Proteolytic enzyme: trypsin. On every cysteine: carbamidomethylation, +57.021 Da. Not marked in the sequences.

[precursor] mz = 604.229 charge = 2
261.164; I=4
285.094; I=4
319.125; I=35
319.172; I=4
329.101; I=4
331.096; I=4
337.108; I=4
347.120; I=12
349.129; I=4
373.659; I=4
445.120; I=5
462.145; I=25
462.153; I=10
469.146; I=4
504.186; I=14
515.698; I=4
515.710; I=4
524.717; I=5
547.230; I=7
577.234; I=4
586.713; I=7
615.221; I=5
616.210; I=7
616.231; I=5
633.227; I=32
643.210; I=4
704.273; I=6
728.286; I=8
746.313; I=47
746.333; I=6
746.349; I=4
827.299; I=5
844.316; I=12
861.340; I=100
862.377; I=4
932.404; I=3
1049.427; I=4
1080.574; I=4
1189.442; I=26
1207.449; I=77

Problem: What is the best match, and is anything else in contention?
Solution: CWDLEY[+79.9663]NK (0.99)

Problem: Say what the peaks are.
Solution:
ion	m/z
a2	319.125
b2	347.120
y5(2+)	373.659
b3	462.145
y3	504.186
y7-17(2+)	515.698
y4-18	615.221
y4	633.227
b5	704.273
y5	746.313
y6-17	844.316
y6	861.340
precursor	1207.449

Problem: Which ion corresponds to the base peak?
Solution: It is y6 at m/z 861.340: the last 6 residues (DLEYNK), charge 1+.

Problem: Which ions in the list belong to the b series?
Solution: b2, b3 and b5.

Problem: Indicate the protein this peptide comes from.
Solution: Pleiotropic regulator 1 (PLRG1, O43660), residues 272 to 279.

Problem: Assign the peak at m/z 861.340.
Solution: The signal at m/z 861.340 corresponds to y6, namely the last 6 residues (DLEYNK), charge 1+.